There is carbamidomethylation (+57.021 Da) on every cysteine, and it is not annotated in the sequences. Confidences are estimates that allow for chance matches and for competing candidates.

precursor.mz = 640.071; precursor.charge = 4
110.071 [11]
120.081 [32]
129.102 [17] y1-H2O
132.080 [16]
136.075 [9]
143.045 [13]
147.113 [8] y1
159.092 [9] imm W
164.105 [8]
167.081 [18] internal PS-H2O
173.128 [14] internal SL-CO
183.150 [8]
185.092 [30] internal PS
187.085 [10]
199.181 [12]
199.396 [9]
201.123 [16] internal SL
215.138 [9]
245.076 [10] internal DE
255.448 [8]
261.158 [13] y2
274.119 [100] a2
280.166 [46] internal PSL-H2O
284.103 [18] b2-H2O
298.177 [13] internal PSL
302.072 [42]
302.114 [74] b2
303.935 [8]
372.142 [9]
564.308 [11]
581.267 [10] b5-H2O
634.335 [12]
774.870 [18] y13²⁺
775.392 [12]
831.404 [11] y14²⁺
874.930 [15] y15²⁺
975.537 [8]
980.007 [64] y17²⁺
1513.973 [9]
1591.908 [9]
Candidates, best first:
1. DWPSLPLSLDESIEEAEKKENK: probable, 90%
Cleavages seen: 7 of 21 | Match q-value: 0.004 | Precursor neutral mass: 2556.255 Da

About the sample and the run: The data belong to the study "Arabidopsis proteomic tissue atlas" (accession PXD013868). Sample: Arabidopsis thaliana. Conditions of this sample: strain: Columbia-0; genotype: wild type. The digest was prepared with trypsin. MS instrument: Q Exactive HF | fragmentation: HCD.